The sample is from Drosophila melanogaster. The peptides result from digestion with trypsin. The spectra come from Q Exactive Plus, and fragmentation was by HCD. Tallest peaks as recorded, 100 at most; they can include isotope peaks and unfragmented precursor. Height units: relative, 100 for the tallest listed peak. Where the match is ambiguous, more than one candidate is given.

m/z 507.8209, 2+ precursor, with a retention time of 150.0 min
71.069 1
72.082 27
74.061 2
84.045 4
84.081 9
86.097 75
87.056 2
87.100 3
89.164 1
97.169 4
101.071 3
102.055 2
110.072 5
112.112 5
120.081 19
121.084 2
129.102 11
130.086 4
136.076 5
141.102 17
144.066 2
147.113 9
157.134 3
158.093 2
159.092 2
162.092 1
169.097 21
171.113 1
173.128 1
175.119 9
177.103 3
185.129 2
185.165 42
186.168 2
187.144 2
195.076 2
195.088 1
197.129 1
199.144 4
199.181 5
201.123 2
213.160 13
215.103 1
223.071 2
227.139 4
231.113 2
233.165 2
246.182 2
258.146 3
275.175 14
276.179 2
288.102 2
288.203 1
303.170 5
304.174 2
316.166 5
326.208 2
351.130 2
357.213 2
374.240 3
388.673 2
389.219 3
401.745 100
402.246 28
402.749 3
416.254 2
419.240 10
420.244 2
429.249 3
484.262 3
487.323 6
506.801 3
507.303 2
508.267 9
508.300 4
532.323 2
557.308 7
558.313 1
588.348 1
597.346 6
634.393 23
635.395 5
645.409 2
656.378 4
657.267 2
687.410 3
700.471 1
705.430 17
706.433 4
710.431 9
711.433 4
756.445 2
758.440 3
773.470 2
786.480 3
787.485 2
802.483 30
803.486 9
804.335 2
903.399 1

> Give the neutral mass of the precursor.
It comes to 1013.627 Da, via (m/z − 1.00728) × 2.

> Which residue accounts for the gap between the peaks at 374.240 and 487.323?
The residue mass of leucine or isoleucine (L/I) is 113.084, which matches the gap of 113.083.

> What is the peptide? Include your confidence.
LVPAFLQVK [99%]

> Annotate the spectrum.
72.082 imm V; 84.045 imm Q-NH3; 84.081 imm K-NH3; 86.097 imm L/I; 87.100 imm L/I iso1; 101.071 imm Q; 120.081 imm F; 121.084 imm F iso1; 129.102 y1-H2O; 130.086 y1-NH3; 141.102 PA-CO internal; 147.113 y1; 169.097 PA internal; 185.165 a2; 186.168 a2 iso1; 197.129 VP internal; 213.160 b2; 246.182 y2; 316.166 PAF internal; 357.213 y3-NH3; 374.240 y3; 389.219 FLQ internal; 401.745 y7 2+; 402.246 y7 2+ iso1; 402.749 y7 2+ iso2; 429.249 PAFL internal; 487.323 y4; 557.308 PAFLQ internal; 558.313 PAFLQ internal iso1; 634.393 y5; 635.395 y5 iso1; 656.378 PAFLQV internal; 705.430 y6; 706.433 y6 iso1; 802.483 y7; 803.486 y7 iso1

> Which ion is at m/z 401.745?
What appears at m/z 401.745 is y7 2+, namely the last 7 residues (PAFLQVK), charge 2+.

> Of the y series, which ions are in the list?
y1, y2, y3, y4, y5, y6 and y7.